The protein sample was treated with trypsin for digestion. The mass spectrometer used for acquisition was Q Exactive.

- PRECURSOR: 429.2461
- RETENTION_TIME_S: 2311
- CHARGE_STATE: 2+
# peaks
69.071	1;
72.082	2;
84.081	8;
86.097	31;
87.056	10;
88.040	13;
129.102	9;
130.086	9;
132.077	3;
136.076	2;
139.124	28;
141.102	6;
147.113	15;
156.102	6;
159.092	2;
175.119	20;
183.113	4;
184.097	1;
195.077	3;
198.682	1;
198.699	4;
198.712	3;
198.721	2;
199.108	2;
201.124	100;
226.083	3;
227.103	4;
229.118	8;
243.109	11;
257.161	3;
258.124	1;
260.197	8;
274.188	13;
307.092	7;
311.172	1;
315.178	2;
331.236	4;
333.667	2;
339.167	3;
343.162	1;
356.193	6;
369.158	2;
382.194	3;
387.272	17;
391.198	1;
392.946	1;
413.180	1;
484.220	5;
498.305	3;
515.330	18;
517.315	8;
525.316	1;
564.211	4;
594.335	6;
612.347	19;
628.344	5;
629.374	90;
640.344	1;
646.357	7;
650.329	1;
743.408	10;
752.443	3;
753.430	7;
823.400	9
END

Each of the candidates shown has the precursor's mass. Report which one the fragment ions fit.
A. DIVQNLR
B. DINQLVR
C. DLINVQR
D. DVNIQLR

DINQLVR, choice B.

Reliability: almost certain
Assigned peaks: 175.12 is y1 | 274.19 is y2 | 387.27 is y3 | 515.33 is y4 | 629.37 is y5 | 229.12 is b2 | 343.16 is b3 | 257.16 is y2-17 | 498.31 is y4-17 | 612.35 is y5-17 | 88.04 is a1 | 201.12 is a2 | 243.11 is NQ internal | 356.19 is INQ internal | 72.08 is V immonium | 86.10 is L/I immonium | 87.06 is N immonium
Probable co-eluting peptide: NPEWALK (2+), giving 147.11 is y1 | 260.20 is y2 | 331.24 is y3 | 517.32 is y4 | 646.36 is y5 | 743.41 is y6